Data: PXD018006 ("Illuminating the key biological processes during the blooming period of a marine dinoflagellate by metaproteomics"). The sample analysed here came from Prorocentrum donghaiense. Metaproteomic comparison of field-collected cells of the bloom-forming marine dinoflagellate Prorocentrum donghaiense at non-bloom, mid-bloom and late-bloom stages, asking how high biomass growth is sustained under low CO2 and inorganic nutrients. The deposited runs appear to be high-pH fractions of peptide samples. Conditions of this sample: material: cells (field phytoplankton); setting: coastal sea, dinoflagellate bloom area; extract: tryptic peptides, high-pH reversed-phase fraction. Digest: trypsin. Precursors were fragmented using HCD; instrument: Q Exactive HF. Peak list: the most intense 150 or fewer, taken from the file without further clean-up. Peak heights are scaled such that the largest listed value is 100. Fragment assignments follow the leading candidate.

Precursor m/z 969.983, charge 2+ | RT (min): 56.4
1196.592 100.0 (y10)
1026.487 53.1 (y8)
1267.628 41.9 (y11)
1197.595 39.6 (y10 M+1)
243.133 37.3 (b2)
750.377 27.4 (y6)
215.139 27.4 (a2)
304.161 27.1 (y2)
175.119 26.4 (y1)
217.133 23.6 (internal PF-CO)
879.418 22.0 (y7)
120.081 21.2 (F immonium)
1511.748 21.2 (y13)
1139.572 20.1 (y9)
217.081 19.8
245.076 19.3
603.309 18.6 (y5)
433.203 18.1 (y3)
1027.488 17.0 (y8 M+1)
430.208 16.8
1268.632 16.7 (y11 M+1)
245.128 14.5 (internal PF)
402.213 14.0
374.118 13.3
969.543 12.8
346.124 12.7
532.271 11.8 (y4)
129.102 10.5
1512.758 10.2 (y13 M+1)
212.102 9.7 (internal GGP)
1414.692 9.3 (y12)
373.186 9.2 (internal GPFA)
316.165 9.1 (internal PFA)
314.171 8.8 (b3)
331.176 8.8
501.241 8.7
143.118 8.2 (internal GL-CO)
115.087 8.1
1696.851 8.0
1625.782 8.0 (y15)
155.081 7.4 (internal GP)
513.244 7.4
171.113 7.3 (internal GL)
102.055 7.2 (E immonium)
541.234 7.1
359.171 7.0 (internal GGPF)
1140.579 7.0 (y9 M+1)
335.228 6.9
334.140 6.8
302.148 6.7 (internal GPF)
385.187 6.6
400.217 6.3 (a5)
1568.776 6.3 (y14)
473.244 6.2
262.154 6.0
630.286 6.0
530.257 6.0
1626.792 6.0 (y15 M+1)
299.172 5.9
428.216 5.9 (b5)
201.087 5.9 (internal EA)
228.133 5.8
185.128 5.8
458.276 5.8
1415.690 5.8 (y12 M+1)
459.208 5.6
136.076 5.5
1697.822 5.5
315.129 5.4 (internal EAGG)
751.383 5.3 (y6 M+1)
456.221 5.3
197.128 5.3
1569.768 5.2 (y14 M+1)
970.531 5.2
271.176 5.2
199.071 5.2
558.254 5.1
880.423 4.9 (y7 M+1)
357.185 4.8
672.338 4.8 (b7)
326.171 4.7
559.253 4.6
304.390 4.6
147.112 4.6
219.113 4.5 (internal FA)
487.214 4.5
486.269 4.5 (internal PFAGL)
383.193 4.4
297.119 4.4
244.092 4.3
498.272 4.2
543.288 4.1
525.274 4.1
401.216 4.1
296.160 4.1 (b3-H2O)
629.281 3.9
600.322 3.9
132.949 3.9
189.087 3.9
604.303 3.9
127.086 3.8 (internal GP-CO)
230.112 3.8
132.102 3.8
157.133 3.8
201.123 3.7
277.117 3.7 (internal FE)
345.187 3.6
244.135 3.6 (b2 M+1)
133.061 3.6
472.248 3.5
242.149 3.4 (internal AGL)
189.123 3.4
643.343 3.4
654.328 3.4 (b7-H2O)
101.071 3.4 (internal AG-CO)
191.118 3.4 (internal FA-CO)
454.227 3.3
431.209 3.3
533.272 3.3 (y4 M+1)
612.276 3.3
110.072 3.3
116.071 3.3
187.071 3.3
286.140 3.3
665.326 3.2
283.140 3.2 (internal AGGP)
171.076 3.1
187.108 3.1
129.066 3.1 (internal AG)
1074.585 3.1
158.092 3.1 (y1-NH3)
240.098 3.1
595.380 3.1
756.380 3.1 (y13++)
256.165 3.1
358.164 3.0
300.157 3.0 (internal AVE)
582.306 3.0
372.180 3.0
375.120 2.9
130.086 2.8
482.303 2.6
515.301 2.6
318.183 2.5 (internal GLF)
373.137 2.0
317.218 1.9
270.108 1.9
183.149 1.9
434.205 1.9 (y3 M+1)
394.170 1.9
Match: LEAGGPFAGLFEFAVEER (prob. 0.99)
PTMs: none
Calculated mass: 1937.9523 Da
Explained intensity: 64%
Bonds covered: 16 of 17
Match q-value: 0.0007